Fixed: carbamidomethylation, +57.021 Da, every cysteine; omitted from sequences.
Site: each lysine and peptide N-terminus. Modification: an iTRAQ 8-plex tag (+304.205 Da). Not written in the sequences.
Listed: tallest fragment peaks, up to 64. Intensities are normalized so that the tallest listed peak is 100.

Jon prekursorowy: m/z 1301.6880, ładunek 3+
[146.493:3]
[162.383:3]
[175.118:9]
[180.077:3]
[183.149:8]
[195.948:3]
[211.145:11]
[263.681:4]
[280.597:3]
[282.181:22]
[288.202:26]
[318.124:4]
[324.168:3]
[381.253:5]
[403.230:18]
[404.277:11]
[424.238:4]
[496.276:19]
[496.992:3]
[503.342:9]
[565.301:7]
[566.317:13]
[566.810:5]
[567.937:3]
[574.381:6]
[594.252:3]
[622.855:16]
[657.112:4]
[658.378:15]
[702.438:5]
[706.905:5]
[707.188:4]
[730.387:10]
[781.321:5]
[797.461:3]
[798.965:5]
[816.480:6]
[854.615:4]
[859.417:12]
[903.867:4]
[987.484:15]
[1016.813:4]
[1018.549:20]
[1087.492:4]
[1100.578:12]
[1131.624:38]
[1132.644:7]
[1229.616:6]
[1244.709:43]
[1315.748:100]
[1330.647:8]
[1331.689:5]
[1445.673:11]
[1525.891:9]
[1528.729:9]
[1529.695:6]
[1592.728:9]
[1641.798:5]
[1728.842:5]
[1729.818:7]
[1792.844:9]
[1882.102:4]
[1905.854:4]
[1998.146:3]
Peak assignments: y1 +R (175.12); y2 +L (288.20); y3 +D (403.23); y6 +NNV (730.39); y7 +E (859.42); y8 +Q (987.48); y9 +L (1100.58); y10 +E (1229.62); y11 +T (1330.65); y12 +D (1445.67); y13 +M(ox) (1592.73); y15 +SL (1792.84); b1 +V (404.28); b2 +V (503.34); b3 +A (574.38); b4 +Q (702.44); b5 +N (816.48); b7 +SD (1018.55); b8 +L (1131.62); b9 +L (1244.71); b10 +A (1315.75); b12 +PI (1525.89); y14-CH4SO (1641.80); y15-CH4SO (1728.84); int(PI-CO) (183.15); int(PI) (211.15); int(LAP) (282.18); int(PIAVD) (496.28)
Peptide call: VVAQNSDLLAPIAVDSVLSLM(ox)DTELQENNVDLR via the M+1 peak (prob. 0.99)
PTMs: oxidation on M21
Chemical formula: C160[13C]7H281N44[15N]O59S
Theoretical neutral mass: 3901.0297 Da
Species: Phaeodactylum tricornutum
Neutral mass: 3902.042 Da (M+1 peak)
Stretches of unproven order: S6-D7, P11-I12, A13-L18, S19-L20, N28-V30

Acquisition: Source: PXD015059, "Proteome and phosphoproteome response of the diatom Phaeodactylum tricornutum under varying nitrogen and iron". Species of origin: Phaeodactylum tricornutum. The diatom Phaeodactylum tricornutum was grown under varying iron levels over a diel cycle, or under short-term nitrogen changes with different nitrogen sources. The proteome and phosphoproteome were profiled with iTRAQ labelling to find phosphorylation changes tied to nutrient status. Recorded for this sample: material: cells. Digestion enzyme: trypsin. Recorded on LTQ Orbitrap Velos.